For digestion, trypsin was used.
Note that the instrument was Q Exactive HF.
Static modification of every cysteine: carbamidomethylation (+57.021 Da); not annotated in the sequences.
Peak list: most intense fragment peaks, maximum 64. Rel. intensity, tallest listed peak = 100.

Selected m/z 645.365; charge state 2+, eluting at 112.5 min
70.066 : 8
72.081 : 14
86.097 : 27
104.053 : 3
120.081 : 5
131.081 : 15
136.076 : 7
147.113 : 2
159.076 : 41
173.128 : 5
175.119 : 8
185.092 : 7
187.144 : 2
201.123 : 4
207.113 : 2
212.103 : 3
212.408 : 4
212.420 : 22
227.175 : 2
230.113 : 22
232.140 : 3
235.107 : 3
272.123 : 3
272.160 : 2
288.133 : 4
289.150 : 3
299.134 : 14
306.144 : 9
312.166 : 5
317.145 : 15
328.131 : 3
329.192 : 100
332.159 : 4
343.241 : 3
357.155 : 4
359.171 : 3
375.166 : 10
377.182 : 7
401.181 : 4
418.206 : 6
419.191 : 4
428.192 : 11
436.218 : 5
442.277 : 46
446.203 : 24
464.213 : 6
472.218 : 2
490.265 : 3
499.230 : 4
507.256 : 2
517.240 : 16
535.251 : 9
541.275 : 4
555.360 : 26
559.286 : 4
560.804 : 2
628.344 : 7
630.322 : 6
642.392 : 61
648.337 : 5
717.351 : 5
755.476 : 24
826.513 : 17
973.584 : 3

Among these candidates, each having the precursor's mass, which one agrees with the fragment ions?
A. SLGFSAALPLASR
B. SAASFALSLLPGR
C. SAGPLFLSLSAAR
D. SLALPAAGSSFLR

B (SAASFALSLLPGR). The b and y ion matches total 2 for A, 15 for B, 2 for C and 3 for D.

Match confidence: 0.99
Peaks accounted for:
mz,ion
329.192,y(3)
642.392,y(6)
442.277,y(4)
159.076,b(2)
86.097,imm L/I
555.360,y(5)
446.203,b(5)-18
755.476,y(7)
230.113,b(3)
826.513,y(8)
517.240,b(6)-18
317.145,b(4)
131.081,a(2)
299.134,b(4)-18
535.251,b(6)
306.144,int ASF
175.119,y(1)
70.066,imm P
377.182,int AASF
630.322,b(7)-18
464.213,b(5)
120.081,imm F
173.128,int LS-28
717.351,b(8)-18
648.337,b(7)
312.166,y(3)-17
436.218,a(5)
288.133,int ASF-18
201.123,int LS
232.140,y(2)
235.107,int SF
973.584,y(9)
212.103,b(3)-18
289.150,a(4)
272.160,int ALS
507.256,a(6)
227.175,int LL
207.113,int SF-28